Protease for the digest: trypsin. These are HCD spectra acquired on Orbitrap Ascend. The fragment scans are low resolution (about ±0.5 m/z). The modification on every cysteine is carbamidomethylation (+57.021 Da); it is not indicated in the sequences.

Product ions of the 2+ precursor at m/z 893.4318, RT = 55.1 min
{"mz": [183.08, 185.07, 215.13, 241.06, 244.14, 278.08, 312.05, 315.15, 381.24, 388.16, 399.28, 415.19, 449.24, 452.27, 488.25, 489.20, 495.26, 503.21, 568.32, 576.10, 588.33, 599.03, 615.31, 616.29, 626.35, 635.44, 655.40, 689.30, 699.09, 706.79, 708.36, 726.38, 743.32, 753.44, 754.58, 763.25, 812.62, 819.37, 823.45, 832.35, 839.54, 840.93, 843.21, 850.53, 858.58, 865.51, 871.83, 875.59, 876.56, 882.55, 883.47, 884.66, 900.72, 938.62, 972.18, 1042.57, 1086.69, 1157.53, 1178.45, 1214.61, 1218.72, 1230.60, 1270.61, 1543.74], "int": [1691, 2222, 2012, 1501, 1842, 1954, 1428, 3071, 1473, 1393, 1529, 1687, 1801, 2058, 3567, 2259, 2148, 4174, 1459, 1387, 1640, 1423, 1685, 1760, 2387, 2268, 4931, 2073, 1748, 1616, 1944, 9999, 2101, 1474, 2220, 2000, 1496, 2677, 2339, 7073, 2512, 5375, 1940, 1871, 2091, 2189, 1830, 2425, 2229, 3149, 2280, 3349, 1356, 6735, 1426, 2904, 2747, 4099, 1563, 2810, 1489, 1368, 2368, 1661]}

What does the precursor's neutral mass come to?
From (m/z − 1.00728) × 2 we get 1784.849 Da.

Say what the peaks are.
| m/z | ion |
|---|---|
| 315.15 | y2 |
| 655.40 | y6 |
| 754.58 | y7 |
| 882.55 | y8 |
| 1042.57 | y9 |
| 1157.53 | y10 |
| 1270.61 | y11 |
| 1543.74 | y14 |
| 865.51 | y8-NH3 |
| 726.38 | b7-H2O |
| 215.13 | a2 |
| 488.25 | a5 |
| 884.66 | p-H2O^2+ |
| 883.47 | y8 isotope |

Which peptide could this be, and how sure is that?
LEGTDLDCQVGGLICK(+8)
Confidence in the match: secure, 99%